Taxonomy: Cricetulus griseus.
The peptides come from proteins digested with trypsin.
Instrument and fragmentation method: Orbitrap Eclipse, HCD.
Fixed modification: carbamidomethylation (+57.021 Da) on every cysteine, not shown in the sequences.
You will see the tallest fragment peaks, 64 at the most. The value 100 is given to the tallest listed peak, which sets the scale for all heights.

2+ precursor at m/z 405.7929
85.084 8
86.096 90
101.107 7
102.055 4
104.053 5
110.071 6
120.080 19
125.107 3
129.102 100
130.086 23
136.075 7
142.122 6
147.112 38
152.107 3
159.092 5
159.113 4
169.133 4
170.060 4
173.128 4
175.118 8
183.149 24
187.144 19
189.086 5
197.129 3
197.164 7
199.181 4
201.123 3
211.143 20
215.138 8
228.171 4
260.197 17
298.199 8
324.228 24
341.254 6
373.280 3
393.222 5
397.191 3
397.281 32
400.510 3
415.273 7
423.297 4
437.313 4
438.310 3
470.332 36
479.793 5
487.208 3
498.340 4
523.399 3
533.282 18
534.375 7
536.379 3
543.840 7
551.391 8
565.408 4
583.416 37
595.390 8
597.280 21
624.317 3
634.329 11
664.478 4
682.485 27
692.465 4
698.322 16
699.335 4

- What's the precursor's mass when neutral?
  809.571 Da. Working: subtract the proton mass 1.00728 from the m/z, then multiply by 2.

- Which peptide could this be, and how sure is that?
  #1 KVLPLLK: high, 99%

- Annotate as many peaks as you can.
  m/z 129.102: y1-H2O+
m/z 86.096: immonium L/I
m/z 147.112: y1+
m/z 583.416: y5+
m/z 470.332: y4+
m/z 397.281: prec-NH3++
m/z 682.485: y6+
m/z 324.228: b3-NH3+
m/z 130.086: y1-NH3+
m/z 211.143: b2-NH3+
m/z 260.197: y2+
m/z 551.391: b5+
m/z 101.107: a1+
m/z 341.254: b3+
m/z 437.313: internal-LPLL
m/z 423.297: internal-VLPL
m/z 664.478: b6+
m/z 228.171: b2+
m/z 523.399: a5+
m/z 373.280: y3+
m/z 438.310: b4+

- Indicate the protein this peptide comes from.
  E3 SUMO-protein ligase RanBP2 (Ranbp2, A0A8C2QC64), residues 608 to 614 (shared; other genes: 5).

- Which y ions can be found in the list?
  y1, y2, y3, y4, y5 and y6.